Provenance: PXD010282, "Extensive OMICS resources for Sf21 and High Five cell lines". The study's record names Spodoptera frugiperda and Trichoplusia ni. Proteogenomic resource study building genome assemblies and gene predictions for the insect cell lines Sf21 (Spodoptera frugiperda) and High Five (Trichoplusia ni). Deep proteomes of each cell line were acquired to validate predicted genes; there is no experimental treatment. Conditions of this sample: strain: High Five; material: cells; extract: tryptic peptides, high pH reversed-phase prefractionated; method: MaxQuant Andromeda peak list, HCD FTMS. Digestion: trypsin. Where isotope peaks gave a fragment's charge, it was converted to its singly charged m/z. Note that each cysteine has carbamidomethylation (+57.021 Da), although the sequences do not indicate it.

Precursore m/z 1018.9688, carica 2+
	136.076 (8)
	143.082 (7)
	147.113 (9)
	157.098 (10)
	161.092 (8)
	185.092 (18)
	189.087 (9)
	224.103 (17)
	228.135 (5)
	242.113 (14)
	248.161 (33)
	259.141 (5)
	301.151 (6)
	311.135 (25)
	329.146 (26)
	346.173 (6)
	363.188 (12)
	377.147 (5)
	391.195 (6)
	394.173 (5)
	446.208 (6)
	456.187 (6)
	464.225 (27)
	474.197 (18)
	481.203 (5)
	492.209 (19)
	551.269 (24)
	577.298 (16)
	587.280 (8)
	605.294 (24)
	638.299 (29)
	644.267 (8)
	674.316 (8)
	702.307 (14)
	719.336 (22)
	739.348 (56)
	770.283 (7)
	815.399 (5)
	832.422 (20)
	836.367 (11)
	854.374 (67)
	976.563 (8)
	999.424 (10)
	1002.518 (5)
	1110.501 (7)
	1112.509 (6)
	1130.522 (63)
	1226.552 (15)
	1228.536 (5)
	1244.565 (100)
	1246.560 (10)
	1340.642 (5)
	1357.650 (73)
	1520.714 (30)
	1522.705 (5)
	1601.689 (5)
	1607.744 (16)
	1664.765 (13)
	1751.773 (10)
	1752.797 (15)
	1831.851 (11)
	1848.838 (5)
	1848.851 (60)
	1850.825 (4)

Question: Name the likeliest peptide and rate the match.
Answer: STPSGSYLNLYDTSSTDTK
P(correct): 99%

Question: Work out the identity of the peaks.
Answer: 136.08: immonium Y | 147.11: y1 | 157.10: internal-PS-CO | 161.09: a2 | 185.09: internal-PS | 189.09: b2 | 224.10: internal-PSG-H2O | 228.14: internal-LN | 242.11: internal-PSG | 248.16: y2 | 329.15: internal-PSGS | 363.19: y3 | 391.20: internal-YLN | 492.21: internal-PSGSY | 551.27: y5 | 605.29: internal-PSGSYL | 638.30: y6 | 739.35: y7 | 836.37: y8-H2O | 854.37: y8 | 999.42: y9-H2O | 1112.51: y10-H2O | 1130.52: y10 | 1226.55: y11-H2O | 1244.57: y11 | 1357.65: y12 | 1520.71: y13 | 1607.74: y14 | 1664.77: y15 | 1848.85: y17